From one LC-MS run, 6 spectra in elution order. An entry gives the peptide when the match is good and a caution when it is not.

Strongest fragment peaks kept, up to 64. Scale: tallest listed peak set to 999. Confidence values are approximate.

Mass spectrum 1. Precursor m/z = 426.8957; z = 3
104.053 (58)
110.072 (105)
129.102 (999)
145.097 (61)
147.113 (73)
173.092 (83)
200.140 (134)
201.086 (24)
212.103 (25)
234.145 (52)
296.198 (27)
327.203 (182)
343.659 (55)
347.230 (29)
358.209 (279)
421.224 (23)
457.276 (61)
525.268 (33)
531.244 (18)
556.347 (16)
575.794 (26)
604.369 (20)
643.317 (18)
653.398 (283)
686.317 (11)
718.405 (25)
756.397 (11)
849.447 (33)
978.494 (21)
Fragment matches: 147.113 -> y1 | 234.145 -> y2 | 347.230 -> y3 | 604.369 -> y5 | 718.405 -> y6 | 849.447 -> y7 | 978.494 -> y8 | 525.268 -> y9++ | 575.794 -> y10++ | 129.102 -> y1-H2O | 421.224 -> precursor-NH3+++ | 104.053 -> immonium M
Leading candidate: KTAEMNEKLSK
Reliability: probable, 90%
Bond coverage: 9 of 10 | From protein: SWI/SNF-related matrix-associated actin-dependent regulator of chromatin subfamily A member 5 (Smarca5, Q91ZW3)
Probable co-eluting peptide: AKPVVPNK [z=2] - 200.140 -> b2 | 358.209 -> y3 | 457.276 -> y4 | 556.347 -> y5 | 653.398 -> y6

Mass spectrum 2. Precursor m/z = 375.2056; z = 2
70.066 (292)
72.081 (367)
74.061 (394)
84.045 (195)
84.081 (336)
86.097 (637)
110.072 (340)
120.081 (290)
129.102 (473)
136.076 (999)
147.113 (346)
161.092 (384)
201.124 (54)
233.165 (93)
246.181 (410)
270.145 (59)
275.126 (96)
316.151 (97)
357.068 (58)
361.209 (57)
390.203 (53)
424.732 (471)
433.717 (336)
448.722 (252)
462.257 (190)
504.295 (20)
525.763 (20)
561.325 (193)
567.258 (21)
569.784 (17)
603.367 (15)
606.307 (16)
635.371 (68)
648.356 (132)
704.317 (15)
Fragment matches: 147.113 -> y1 | 246.181 -> y2 | 361.209 -> y3 | 462.257 -> y4 | 561.325 -> y5 | 648.356 -> y6 | 129.102 -> y1-H2O | 270.145 -> b3-H2O | 74.061 -> a1 | 161.092 -> a2 | 316.151 -> internal-VTD | 72.081 -> immonium V | 84.081 -> immonium K-NH3
Leading candidate: TSVTDVK
Reliability: confident, 99%
Bond coverage: 6 of 6 | From protein: Nucleoporin SEH1 (Seh1l, Q8R2U0)

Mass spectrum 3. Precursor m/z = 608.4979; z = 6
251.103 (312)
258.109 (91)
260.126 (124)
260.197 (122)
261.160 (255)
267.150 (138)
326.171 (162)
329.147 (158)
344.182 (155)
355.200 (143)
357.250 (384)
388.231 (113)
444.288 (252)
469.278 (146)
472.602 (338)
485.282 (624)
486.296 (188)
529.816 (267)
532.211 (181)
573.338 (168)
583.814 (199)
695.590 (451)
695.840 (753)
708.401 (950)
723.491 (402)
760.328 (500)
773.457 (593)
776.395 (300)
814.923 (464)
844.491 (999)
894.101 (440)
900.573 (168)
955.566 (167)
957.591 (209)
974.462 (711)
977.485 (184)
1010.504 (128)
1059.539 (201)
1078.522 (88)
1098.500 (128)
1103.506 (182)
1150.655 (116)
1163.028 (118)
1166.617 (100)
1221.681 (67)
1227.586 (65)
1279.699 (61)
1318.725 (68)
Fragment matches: 260.197 -> y2 | 357.250 -> y3 | 1150.655 -> y11 | 1221.681 -> y12 | 1318.725 -> y13 | 708.401 -> y14++ | 472.602 -> y14+++ | 1059.539 -> b10-H2O
Leading candidate: VLAQEAPDPREKENTPTILQPPASYSGTVAKPLK
Reliability: possible, 60%

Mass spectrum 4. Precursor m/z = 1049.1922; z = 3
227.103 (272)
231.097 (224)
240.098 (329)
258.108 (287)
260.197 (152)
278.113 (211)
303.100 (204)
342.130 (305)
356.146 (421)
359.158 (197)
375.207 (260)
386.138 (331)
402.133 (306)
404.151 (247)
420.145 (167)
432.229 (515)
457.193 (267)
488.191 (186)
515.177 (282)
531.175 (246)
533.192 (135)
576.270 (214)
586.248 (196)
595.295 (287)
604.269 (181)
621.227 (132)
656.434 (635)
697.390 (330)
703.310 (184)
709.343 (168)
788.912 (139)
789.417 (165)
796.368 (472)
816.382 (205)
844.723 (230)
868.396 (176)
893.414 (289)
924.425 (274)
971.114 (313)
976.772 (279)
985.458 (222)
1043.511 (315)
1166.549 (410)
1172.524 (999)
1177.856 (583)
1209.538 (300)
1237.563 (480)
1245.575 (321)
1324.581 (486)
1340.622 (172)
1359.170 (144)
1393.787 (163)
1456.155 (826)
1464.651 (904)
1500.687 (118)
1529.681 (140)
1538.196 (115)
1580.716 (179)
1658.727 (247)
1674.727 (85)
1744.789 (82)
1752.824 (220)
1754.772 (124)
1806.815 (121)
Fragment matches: 260.197 -> y2 | 656.434 -> y6 | 1393.787 -> y13 | 697.390 -> y13++ | 703.310 -> b7 | 816.382 -> b8 | 1340.622 -> b13 | 1752.824 -> b17 | 1245.575 -> b24++ | 868.396 -> b17-NH3++ | 1043.511 -> precursor-NH3+++
Leading candidate: GKDEAMAIGGHWSPSLDGPNPEKDPSVLIK
Reliability: possible, 60%

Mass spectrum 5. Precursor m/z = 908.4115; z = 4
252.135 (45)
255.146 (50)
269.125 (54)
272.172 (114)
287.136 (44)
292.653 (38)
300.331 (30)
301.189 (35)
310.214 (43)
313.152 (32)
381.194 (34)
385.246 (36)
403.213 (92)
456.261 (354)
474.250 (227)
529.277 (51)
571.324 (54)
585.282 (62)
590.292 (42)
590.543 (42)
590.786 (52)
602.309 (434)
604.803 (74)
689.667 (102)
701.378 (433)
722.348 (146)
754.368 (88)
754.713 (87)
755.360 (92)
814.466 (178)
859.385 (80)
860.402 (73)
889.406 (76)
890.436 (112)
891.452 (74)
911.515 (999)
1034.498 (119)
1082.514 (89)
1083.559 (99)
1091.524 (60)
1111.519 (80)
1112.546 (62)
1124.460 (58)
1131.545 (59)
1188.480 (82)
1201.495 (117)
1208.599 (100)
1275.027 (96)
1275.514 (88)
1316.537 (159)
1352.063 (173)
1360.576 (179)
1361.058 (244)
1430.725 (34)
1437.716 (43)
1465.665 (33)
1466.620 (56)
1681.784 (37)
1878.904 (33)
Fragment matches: 272.172 -> y2 | 403.213 -> y3 | 474.250 -> y4 | 602.309 -> y5 | 701.378 -> y6 | 814.466 -> y7 | 911.515 -> y8 | 456.261 -> y8++ | 1188.480 -> b21++ | 1360.576 -> b25++ | 255.146 -> y2-NH3 | 585.282 -> y5-NH3 | 1316.537 -> b24-NH3++ | 1352.063 -> b25-NH3++ | 269.125 -> internal-TQG-H2O | 287.136 -> internal-TQG | 310.214 -> internal-PLV
Leading candidate: SGFWYLCRTQGVDGDHCM[+15.9949]TSDTATAPLVQAMPR
Reliability: probable, 90%
Bond coverage: 8 of 32 | From protein: E3 ubiquitin-protein ligase TRIM35 (Trim35, Q8C006)

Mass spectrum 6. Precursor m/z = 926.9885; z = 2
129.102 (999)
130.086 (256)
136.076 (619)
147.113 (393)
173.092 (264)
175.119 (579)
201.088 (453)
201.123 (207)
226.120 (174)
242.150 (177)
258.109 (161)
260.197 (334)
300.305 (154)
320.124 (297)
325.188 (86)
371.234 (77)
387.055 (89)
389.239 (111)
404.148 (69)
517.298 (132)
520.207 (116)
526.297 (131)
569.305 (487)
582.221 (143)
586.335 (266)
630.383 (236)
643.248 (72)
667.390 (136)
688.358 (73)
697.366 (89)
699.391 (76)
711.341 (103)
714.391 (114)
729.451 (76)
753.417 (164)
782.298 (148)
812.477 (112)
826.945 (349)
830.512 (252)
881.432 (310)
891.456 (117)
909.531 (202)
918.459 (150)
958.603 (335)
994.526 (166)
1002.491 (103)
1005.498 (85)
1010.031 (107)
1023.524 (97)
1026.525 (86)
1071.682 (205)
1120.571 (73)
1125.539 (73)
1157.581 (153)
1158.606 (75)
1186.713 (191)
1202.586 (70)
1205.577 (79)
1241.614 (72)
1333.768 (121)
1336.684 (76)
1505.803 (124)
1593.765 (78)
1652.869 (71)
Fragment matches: 147.113 -> y1 | 260.197 -> y2 | 389.239 -> y3 | 517.298 -> y4 | 630.383 -> y5 | 729.451 -> y6 | 830.512 -> y7 | 958.603 -> y8 | 1071.682 -> y9 | 1186.713 -> y10 | 1333.768 -> y11 | 667.390 -> y11++ | 1505.803 -> y13 | 753.417 -> y13++ | 1652.869 -> y14 | 826.945 -> y14++ | 891.456 -> y15++ | 201.088 -> b2 | 520.207 -> b5 | 782.298 -> b7 | 1336.684 -> b12 | 1593.765 -> b14 | 129.102 -> y1-H2O | 130.086 -> y1-NH3 | 371.234 -> y3-H2O | 812.477 -> y7-H2O | 1205.577 -> b11-H2O | 173.092 -> a2 | 918.459 -> precursor-NH3++ | 201.123 -> internal-TV | 242.150 -> internal-LQ | 258.109 -> internal-QE | 320.124 -> internal-FGD
Leading candidate: AEFGDFDIKTVLQEIK
Reliability: confident, 99%
Bond coverage: 14 of 15 | From protein: PHD finger protein 6 (Phf6, Q9D4J7)

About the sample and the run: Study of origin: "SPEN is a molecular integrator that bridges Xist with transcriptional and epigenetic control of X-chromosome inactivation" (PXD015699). In terms of species, the sample is from Mus musculus. Experimental condition: material: nuclear extract; extract: GFP-trap immunoprecipitate. Proteolytic enzyme: trypsin. For these measurements the instrument was Q Exactive HF-X and fragmentation was done by HCD.